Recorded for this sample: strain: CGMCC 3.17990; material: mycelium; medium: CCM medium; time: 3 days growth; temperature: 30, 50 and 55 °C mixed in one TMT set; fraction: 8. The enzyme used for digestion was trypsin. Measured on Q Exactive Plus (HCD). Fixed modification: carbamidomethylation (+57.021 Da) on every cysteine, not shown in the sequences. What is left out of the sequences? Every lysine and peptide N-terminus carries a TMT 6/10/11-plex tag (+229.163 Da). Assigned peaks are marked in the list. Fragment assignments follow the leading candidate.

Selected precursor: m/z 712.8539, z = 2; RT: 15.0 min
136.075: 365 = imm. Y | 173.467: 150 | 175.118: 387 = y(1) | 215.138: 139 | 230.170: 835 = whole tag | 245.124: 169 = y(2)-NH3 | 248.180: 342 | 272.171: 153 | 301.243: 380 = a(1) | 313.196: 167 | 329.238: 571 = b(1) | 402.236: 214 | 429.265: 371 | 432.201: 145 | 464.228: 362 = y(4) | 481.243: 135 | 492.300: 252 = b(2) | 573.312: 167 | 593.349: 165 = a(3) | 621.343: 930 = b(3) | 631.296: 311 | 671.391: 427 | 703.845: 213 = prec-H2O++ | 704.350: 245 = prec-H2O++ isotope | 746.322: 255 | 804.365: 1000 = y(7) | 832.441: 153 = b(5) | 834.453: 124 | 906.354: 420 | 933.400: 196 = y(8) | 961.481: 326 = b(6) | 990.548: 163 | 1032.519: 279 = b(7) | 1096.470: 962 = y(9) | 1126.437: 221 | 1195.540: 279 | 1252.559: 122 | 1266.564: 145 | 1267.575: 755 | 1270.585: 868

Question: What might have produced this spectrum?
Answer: VYEPNEAMSR (99%)

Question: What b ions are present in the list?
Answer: b1, b2, b3, b5, b6 and b7.